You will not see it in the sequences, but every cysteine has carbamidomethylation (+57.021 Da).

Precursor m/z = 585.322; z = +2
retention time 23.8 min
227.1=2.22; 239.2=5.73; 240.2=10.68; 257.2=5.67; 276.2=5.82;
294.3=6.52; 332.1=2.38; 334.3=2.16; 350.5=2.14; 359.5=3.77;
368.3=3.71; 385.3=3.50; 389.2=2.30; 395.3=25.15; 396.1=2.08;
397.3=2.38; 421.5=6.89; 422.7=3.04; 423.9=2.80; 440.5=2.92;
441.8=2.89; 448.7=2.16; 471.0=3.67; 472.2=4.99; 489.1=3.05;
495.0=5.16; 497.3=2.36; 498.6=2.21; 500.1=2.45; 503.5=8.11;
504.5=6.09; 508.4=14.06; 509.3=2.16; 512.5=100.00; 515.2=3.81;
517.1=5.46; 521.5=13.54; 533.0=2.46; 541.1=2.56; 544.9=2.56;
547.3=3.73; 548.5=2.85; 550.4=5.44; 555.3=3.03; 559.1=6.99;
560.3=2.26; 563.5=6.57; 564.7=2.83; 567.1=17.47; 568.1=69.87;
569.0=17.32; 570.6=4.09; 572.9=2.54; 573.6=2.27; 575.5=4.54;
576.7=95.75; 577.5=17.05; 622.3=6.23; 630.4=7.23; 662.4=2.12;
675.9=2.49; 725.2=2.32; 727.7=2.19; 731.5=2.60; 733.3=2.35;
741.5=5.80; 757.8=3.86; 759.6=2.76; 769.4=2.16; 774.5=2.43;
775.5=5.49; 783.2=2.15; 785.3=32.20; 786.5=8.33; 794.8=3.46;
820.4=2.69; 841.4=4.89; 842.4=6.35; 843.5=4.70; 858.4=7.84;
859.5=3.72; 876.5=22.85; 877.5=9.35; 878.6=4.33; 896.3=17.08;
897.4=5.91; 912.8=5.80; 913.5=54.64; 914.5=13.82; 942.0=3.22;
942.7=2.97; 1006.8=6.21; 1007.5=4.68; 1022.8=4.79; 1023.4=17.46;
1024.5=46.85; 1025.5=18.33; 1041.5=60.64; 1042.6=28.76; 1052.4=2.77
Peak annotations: 512.5 = b8²⁺ or y8-H2O²⁺ | 576.7 = precursor-H2O²⁺ | 1041.5 = y8 | 913.5 = y7 | 1024.5 = y8-NH3 | 785.3 = y6 | 1042.6 = y8 13C | 395.3 = y3 | 876.5 = b7 | 1025.5 = y8-NH3 13C | 1023.4 = b8 | 896.3 = y7-NH3 | 508.4 = y4 | 914.5 = y7 13C | 521.5 = y8²⁺ | 240.2 = b2-NH3 | 877.5 = b7 13C | 786.5 = y6 13C | 858.4 = b7-H2O | 294.3 = y2 | 622.3 = y5 | 897.4 = y7-NH3 13C | 239.2 = b2-H2O | 257.2 = b2 | 775.5 = b6 | 385.3 = b3 | 509.3 = y4 13C | 662.4 = b5 | 396.1 = y3 13C
Matches:
1. KQQYNLTFK - 0.99
Modified residues: none | Theoretical neutral mass: 1168.6241 Da | Explained intensity: 63% | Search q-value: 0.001 | Species: Trypanosoma brucei

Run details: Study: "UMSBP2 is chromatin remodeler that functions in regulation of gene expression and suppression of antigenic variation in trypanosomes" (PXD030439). Taxonomy: Trypanosoma brucei. Recorded for this sample: material: cell lysate; treatment: affinity pull-down with TbUMSBP2 bait; extract: high-salt eluate, SDS-PAGE gel band, tryptic digest. The proteins underwent trypsin digestion. MS instrument: LTQ Orbitrap | fragmentation: CID. Fragment m/z values are accurate only to about 0.5.